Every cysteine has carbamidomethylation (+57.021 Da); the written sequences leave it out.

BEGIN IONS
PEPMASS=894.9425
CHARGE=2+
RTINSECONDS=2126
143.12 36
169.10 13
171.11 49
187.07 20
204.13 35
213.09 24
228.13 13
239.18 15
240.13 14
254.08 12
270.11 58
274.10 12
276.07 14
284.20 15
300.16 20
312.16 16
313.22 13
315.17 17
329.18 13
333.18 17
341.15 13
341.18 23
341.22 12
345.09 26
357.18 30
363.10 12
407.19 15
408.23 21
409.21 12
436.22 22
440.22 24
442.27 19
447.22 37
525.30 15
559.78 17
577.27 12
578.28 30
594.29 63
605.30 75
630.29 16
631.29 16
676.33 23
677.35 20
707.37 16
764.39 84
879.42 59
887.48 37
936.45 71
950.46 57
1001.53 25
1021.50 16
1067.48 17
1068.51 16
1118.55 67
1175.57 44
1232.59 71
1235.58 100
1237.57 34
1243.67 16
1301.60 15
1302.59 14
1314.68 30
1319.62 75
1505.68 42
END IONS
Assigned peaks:
204.13: y(2)
333.18: y(3)
447.22: y(4)
594.29: y(5)
707.37: y(6)
764.39: y(7)
879.42: y(8)
950.46: y(9)
1021.50: y(10)
1118.55: y(11)
559.78: y(11)²⁺
1175.57: y(12)
1232.59: y(13)
1319.62: y(14)
1505.68: y(16)
171.11: b(2)
284.20: b(3)
341.22: b(4)
315.17: y(3)-H2O
577.27: y(5)-NH3
1301.60: y(14)-H2O
1302.59: y(14)-NH3
143.12: a(2)
313.22: a(4)
169.10: int PA
187.07: int GE
240.13: int PAA
274.10: int GES
300.16: int IGE
357.18: int ADGL
Potential peptides:
1. GIIGESGGPAADGLFNEGK, 99%
Chemical formula: C77H121N21O28; Theoretical neutral mass: 1787.8690 Da; Error: +0.8 ppm; Cleavages seen: 16 of 18; Measured neutral mass: 1787.870 Da; Residues whose order the peaks leave open: G1-I2, G18-K19

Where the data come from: Peptides were generated by digestion with trypsin. These are HCD spectra acquired on Q Exactive HF.